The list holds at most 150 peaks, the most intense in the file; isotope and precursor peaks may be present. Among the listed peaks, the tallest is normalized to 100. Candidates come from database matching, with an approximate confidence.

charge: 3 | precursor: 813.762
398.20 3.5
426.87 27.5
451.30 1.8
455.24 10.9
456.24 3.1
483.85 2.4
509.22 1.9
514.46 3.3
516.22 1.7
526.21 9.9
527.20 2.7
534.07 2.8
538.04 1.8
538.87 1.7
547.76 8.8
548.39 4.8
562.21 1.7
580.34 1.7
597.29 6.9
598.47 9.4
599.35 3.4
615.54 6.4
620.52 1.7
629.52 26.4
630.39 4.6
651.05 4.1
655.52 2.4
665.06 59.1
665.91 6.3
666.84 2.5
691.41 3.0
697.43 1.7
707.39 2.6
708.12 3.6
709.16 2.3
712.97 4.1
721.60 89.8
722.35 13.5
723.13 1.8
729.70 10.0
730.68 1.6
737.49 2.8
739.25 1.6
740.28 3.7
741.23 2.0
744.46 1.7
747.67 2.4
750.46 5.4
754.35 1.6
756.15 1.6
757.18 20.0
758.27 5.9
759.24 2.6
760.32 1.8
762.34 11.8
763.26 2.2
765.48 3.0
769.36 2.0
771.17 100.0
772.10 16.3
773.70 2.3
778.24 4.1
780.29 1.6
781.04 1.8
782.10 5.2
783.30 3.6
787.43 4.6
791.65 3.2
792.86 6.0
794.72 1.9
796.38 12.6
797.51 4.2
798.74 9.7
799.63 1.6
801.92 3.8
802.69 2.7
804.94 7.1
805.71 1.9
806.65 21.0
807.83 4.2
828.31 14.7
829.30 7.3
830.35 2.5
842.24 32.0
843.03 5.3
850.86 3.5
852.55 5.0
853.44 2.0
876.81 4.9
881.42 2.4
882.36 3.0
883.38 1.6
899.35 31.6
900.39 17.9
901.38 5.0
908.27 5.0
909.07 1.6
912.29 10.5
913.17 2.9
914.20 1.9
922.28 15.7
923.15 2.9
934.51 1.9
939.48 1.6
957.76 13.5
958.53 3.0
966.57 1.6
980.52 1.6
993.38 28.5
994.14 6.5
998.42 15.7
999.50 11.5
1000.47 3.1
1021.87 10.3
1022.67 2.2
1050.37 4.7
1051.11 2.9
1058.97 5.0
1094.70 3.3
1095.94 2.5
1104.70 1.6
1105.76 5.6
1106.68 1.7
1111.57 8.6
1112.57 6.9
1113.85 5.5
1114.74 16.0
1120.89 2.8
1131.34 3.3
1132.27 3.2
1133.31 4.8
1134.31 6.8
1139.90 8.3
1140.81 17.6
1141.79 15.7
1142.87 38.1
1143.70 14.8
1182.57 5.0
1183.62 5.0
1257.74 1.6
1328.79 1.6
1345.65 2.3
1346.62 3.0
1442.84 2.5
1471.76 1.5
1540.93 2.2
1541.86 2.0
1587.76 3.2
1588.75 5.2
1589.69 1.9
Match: [+304.2071]-K[+304.2071]DGGQYALVAAC[+57.0215]AAGGQGH
Estimated probability: 99%
Mods: a TMTpro tag on the N-terminus, a TMTpro tag on K1 and carbamidomethylation on C12 | Matched intensity: 59% | Bonds covered: 13 of 18 | Protein match: Trifunctional enzyme subunit beta, mitochondrial (Hadhb, Q60587) | Neutral mass: 2438.264 Da | Residues whose order the peaks leave open: K1-D2, G3-Q5, G16-G18
Explained peaks:
mz,ion
398.20,y4
455.24,y5
526.21,y6
597.29,y7
757.18,y8
828.31,y9
899.35,y10
998.42,y11
1111.57,y12
1182.57,y13
1345.65,y14
1587.76,y17
852.55,b2
426.87,b2++
1094.70,b5
629.52,b6++
665.06,b7++
721.60,b8++
1540.93,b9
771.17,b9++
806.65,b10++
842.24,b11++
922.28,b12++
957.76,b13++
993.38,b14++
1021.87,b15++
1142.87,b18++
547.76,b5++ or y12-NH3++
456.24,y5 M+1
527.20,y6 M+1
758.27,y8 M+1
829.30,y9 M+1
853.44,b2 M+1
900.39,y10 M+1
999.50,y11 M+1
1112.57,y12 M+1
1541.86,b9 M+1

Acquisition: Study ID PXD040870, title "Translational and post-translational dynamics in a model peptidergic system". The material is from Rattus norvegicus. For digestion, trypsin was used. Acquisition: CID on Orbitrap Fusion Lumos. Fragment tolerance: 0.5 m/z.